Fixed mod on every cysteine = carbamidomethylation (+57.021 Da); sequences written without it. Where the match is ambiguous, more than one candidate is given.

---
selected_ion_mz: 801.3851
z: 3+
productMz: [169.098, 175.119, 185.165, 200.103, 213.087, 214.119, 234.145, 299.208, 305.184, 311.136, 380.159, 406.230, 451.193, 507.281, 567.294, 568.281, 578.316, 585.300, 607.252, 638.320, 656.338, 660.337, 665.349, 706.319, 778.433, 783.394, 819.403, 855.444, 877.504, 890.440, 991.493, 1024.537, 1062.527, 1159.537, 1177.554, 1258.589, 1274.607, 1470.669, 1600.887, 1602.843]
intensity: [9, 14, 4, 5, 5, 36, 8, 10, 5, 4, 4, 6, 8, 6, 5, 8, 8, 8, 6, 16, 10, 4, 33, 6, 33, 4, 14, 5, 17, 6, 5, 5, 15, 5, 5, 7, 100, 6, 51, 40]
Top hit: QAAGSAVAYLDDDTM[+15.9949]VLSATTASK
Confidence: high
Competing matches: none close
Mods: oxidation on M15
Precursor mass error: +0.7 ppm
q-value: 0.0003
Organism: Streptomyces rimosus
Observed mass: 2401.133 Da
Residues whose order the peaks leave open: Q1-A2, A3-V7, D11-T14, S23-K24
Labelled peaks:
200.103 → b2
234.145 → y2
305.184 → y3
311.136 → b4-NH3
406.230 → y4
507.281 → y5
567.294 → b7-H2O
578.316 → y6
585.300 → b7
656.338 → b8
665.349 → y7
778.433 → y8
819.403 → b9
877.504 → y9
1024.537 → y10
1470.669 → y14

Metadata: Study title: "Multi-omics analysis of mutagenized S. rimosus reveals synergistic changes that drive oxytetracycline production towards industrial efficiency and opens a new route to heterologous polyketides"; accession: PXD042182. The sample was obtained from Streptomyces rimosus subsp. rimosus. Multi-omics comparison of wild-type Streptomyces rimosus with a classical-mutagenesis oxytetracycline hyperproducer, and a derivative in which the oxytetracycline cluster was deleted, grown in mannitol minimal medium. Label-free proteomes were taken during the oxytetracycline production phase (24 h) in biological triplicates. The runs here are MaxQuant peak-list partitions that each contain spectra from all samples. Conditions of this sample: material: cells. The digestion used trypsin. The data come from Q Exactive HF. Fragment m/z values are singly charged equivalents where a charge could be assigned, and as recorded otherwise.